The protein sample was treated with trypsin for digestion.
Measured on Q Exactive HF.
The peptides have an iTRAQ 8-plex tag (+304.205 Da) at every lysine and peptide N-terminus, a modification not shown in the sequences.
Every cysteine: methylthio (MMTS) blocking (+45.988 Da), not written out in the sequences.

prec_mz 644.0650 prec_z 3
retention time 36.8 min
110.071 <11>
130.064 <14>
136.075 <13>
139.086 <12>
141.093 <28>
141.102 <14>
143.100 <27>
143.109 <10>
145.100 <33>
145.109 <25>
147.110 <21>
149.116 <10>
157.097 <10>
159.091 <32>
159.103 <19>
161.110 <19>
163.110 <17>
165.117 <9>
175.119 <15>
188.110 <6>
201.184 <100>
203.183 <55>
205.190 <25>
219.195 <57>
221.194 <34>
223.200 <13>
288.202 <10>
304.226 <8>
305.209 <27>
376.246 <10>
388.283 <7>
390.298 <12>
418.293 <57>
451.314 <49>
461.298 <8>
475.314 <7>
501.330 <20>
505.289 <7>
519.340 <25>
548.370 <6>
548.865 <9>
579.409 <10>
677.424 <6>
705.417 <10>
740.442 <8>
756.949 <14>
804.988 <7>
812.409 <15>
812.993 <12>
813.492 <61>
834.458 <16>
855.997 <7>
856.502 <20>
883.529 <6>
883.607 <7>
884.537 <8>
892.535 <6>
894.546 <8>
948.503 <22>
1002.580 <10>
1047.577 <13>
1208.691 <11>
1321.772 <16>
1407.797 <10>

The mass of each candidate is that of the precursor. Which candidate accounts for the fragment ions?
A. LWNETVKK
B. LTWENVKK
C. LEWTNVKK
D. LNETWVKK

Chosen: B (LTWENVKK).

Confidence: 99%
Annotated peaks: 159.091: immonium W; 305.209: cleaved tag; 390.298: a1; 418.293: b1; 451.314: y1; 501.330: b2-H2O; 519.340: b2; 548.865: y4++; 677.424: a3; 705.417: b3; 740.442: b7++; 756.949: y7++; 834.458: b4; 883.607: y2; 948.503: b5; 1047.577: b6